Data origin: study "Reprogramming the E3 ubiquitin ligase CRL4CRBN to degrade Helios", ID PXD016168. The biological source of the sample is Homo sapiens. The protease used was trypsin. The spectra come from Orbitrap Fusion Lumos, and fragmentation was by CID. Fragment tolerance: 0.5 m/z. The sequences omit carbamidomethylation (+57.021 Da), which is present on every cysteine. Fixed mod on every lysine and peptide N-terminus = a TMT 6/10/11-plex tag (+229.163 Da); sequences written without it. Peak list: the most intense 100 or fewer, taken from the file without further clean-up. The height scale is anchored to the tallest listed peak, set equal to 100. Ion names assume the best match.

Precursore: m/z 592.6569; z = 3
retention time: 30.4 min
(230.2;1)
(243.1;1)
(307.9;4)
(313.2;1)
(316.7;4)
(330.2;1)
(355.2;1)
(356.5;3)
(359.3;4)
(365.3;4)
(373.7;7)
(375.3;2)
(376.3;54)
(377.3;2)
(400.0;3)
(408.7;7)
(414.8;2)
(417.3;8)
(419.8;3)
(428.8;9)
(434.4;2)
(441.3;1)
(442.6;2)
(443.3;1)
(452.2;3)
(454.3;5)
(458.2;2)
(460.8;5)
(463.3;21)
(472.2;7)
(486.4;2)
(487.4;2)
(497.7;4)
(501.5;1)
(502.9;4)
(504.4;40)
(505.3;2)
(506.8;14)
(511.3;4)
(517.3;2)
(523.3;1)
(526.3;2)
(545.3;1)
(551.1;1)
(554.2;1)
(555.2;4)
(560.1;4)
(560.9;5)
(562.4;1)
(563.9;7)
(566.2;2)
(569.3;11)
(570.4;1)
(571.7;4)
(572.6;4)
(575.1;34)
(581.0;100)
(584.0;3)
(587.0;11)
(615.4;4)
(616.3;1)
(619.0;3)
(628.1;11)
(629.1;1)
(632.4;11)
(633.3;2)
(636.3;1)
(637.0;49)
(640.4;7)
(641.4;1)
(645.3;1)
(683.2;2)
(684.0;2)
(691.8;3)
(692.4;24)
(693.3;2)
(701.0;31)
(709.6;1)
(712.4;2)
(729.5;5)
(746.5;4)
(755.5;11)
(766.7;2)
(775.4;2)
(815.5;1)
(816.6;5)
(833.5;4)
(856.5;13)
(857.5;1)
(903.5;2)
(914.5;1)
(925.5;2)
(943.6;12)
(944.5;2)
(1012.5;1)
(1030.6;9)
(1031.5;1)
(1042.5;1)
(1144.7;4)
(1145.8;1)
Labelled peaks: {"376.3": "y1", "504.4": "y2", "632.4": "y3", "316.7": "y3^2+", "746.5": "y4", "373.7": "y4^2+", "833.5": "y5", "417.3": "y5^2+", "460.8": "y6^2+", "511.3": "y7^2+", "640.4": "b4", "755.5": "b5", "856.5": "b6", "428.8": "b6^2+", "943.6": "b7", "1030.6": "b8", "1144.7": "b9", "637.0": "b10^2+", "701.0": "b11^2+", "487.4": "y2-NH3", "615.4": "y3-NH3", "729.5": "y4-NH3", "419.8": "b6-H2O^2+", "925.5": "b7-H2O", "463.3": "b7-H2O^2+", "506.8": "b8-H2O^2+", "563.9": "b9-H2O^2+", "628.1": "b10-H2O^2+", "569.3": "b3 or y8^2+", "587.0": "parent-H2O^3+", "377.3": "y1 isotope", "505.3": "y2 isotope", "616.3": "y3-NH3 isotope", "633.3": "y3 isotope", "641.4": "b4 isotope", "857.5": "b6 isotope", "944.5": "b7 isotope", "1031.5": "b8 isotope", "1145.8": "b9 isotope"}
Call: EPLADTSSNQQK
Confidence in the match: 0.99
Modified residues: only the fixed ones; Theoretical neutral mass: 1774.9467 Da; Share of listed intensity explained: 57%; Backbone bonds with an ion: 8 of 11; Order taken from the database: E1-A4